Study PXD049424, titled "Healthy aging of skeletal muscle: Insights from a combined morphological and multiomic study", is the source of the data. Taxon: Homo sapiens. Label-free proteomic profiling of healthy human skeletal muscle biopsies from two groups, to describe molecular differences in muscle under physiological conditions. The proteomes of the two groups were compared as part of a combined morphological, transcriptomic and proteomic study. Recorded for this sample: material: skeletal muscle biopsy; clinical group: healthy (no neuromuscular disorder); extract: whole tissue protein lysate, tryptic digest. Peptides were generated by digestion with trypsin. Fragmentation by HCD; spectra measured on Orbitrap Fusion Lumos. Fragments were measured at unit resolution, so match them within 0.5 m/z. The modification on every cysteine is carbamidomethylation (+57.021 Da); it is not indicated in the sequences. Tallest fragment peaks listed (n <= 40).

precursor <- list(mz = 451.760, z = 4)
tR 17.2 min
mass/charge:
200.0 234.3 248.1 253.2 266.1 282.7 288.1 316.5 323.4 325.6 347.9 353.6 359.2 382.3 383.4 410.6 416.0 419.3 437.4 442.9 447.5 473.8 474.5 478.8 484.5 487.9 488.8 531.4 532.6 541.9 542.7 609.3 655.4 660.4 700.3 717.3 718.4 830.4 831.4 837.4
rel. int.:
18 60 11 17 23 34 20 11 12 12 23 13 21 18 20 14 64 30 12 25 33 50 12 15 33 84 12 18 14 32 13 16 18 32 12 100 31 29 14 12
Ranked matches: {"RKPLNIDHLGEDKLR": 0.99}
Elemental formula: C78H134N26O23; Cleavages seen: 9 of 14; Source protein: Troponin T, fast skeletal muscle (TNNT3, P45378)
Peak annotations: y6+ 717.3 | b8++ 487.9 | y7++ or y3+ 416.0 | y8++ 484.5 | prec-H2O++++ 447.5 | y5+ 660.4 | y9++ 541.9 | y6+ isotope 718.4 | b7++ 419.3 | y7+ 830.4 | y4++ 266.1 | y6++ 359.2 | y2+ 288.1 | b3+ or b10+++ 382.3 | y11++ 655.4 | y4+ 531.4 | b5+ 609.3 | b8-H2O++ 478.8 | y7+ isotope 831.4 | y6-NH3+ 700.3 | b7+ 837.4 | b8+++ 325.6 | y8+++ 323.4 | y11+++ 437.4 | b4++ 248.1